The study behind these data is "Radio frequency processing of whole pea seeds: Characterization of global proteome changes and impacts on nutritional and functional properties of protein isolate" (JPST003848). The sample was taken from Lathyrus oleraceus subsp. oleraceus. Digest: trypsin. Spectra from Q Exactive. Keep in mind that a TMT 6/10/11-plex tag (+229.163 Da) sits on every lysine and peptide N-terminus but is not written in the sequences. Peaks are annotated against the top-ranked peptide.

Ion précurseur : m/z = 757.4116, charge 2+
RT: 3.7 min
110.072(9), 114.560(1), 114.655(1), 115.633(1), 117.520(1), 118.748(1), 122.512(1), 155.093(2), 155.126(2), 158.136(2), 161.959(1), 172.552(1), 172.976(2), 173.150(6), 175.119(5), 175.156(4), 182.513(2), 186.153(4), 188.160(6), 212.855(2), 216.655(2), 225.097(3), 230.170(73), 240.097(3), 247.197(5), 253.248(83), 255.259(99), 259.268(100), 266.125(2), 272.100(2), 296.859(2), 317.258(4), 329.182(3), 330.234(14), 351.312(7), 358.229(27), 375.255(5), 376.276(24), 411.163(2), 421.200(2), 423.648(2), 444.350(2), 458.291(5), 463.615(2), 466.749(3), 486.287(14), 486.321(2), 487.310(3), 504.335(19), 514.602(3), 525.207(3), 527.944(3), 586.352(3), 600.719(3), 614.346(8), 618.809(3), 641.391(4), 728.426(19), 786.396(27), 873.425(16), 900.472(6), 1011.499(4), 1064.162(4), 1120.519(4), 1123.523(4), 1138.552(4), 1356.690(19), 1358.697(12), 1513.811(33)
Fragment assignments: y1 (376.276); y2 (504.335); y3 (641.391); y4 (728.426); y6 (900.472); b1 (358.229); b2 (486.287); b3 (614.346); b5 (786.396); b6 (873.425); b8 (1138.552); y2-H2O (486.321); y2-NH3 (487.310); y7-NH3 (1011.499); a1 (330.234); a2 (458.291); a3 (586.352); prec (1513.811); H immonium (110.072); whole tag (230.170)
Ranking:
  QQQGDSHQK, 0.99
PTMs: only the fixed ones; Formula: C57[13C]8H106N18[15N]2O21; Error: +2.4 ppm; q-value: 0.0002; Neutral mass: 1512.809 Da